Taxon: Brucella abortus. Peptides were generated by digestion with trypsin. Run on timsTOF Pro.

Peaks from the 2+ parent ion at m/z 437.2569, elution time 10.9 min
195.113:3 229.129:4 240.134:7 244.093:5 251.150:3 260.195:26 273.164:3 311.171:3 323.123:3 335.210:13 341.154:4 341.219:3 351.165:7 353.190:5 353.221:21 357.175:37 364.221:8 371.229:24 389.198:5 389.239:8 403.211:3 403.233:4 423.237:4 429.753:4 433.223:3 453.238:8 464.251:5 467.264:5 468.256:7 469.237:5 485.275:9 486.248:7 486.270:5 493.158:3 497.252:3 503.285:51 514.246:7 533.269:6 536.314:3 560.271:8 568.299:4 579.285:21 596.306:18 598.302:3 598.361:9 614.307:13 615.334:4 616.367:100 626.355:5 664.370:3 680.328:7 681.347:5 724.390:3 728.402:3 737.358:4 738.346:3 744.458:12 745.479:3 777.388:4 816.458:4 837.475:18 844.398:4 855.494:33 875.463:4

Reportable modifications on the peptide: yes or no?
No reportable modification.

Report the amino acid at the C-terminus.
K, that is, lysine.

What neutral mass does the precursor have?
872.499 Da, from (m/z − 1.00728) × 2.

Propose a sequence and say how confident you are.
EKLNELK, probability 99%

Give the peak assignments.
- 240.134: b2-H2O
- 244.093: internal NE
- 260.195: y2
- 353.221: b3-H2O
- 357.175: internal LNE
- 364.221: y6-NH3++
- 371.229: b3
- 389.239: y3
- 467.264: b4-H2O
- 485.275: b4
- 486.248: y4-NH3
- 503.285: y4
- 596.306: b5-H2O
- 598.361: y5-H2O
- 614.307: b5
- 616.367: y5
- 744.458: y6

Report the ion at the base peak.
m/z 616.367 = y5; the last 5 residues (LNELK), charge 1+.

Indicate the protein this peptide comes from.
Uncharacterized protein (BruAb1_0066, Q57FV0), residues 33 to 39.

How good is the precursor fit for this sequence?
A theoretical m/z of 437.2556 puts the error at +2.9 ppm.

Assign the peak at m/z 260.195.
That's y2 at m/z 260.195, in other words the last 2 residues (LK), charge 1+.